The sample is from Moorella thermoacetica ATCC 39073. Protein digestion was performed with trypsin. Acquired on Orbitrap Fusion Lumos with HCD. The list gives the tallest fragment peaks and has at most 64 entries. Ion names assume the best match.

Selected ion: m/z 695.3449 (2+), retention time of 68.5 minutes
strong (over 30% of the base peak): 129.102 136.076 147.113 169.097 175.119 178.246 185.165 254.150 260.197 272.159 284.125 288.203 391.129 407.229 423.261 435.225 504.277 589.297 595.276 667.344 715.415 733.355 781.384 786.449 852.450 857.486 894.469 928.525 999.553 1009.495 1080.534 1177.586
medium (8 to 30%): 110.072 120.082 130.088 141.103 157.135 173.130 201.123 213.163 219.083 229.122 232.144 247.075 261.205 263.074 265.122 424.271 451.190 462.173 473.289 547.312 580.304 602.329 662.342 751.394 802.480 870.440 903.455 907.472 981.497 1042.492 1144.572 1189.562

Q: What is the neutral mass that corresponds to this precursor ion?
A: Taking the proton mass 1.00728 off the m/z and then multiplying by 2 gives 1388.675 Da.

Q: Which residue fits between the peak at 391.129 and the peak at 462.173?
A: The spacing of 71.044 matches alanine (A), whose residue mass is 71.037.

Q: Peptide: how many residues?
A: 14 amino acid residues.

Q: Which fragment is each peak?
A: {"175.119": "y(1)", "232.144": "y(2)", "473.289": "y(5)", "602.329": "y(6)", "715.415": "y(7)", "786.449": "y(8)", "857.486": "y(9)", "928.525": "y(10)", "999.553": "y(11)", "263.074": "b(2)", "391.129": "b(3)", "462.173": "b(4)"}

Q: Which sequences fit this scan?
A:
* M[+15.9949]DQAAAAIEAAVGR	99%
Likely co-fragmented peptide: VLPADLNYSEIR (2+), giving b(2) 213.163, y(2) 288.203, y(4) 504.277, y(5) 667.344, y(6) 781.384, y(7) 894.469, y(8) 1009.495, y(9) 1080.534, y(10) 1177.586